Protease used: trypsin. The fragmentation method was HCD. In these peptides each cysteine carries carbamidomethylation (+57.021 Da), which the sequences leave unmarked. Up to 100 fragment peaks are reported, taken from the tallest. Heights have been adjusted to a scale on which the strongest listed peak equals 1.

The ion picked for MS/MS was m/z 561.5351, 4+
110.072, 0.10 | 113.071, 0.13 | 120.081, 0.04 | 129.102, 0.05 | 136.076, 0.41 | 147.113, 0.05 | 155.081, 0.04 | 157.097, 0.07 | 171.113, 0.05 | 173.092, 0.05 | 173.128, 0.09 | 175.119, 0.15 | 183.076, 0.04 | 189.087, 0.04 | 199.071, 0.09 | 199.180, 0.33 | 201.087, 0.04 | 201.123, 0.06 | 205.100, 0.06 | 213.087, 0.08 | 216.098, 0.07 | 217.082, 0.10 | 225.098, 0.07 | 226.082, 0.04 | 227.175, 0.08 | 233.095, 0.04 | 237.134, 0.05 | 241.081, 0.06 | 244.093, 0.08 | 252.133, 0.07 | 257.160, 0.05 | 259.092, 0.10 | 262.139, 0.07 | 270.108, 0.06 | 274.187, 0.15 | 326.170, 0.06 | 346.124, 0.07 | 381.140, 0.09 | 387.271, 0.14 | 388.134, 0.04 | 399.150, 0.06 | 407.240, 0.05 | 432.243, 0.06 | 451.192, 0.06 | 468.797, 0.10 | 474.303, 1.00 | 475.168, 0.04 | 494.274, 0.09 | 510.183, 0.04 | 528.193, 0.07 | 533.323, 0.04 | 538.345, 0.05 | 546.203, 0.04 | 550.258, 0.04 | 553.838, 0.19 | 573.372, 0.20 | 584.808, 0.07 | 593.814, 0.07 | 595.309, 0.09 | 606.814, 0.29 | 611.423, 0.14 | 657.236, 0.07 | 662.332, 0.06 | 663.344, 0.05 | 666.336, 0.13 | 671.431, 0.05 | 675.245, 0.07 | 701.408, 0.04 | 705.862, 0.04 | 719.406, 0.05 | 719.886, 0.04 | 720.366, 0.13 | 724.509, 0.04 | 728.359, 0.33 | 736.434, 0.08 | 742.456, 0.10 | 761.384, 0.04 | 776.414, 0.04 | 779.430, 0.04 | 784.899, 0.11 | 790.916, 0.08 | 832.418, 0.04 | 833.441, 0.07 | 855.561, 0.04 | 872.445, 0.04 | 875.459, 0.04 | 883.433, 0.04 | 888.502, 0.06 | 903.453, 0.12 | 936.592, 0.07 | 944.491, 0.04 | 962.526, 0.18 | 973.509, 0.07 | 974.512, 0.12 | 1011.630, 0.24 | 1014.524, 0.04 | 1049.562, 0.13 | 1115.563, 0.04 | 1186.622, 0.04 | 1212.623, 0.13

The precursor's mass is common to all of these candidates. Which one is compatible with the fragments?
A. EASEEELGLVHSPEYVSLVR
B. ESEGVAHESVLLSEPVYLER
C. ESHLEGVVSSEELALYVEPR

Candidate A.

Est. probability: 0.99
Peak annotations: 110.072: imm H | 136.076: imm Y | 173.092: a2 | 175.119: y1 | 183.076: b2-18 | 201.087: b2 | 257.160: y2-17 | 270.108: b3-18 | 274.187: y2 | 346.124: internal SEE | 387.271: y3 | 388.134: internal EEE | 399.150: b4-18 | 407.240: internal GLVH | 451.192: internal HSPE | 474.303: y4 | 475.168: internal SEEE | 528.193: b5-18 | 546.203: b5 | 573.372: y5 | 584.808: y10-18^2 | 593.814: y10^2 | 657.236: b6-18 | 675.245: b6 | 719.406: y6-17 | 719.886: y13-17^2 | 736.434: y6 | 962.526: y8 | 1049.562: y9 | 1186.622: y10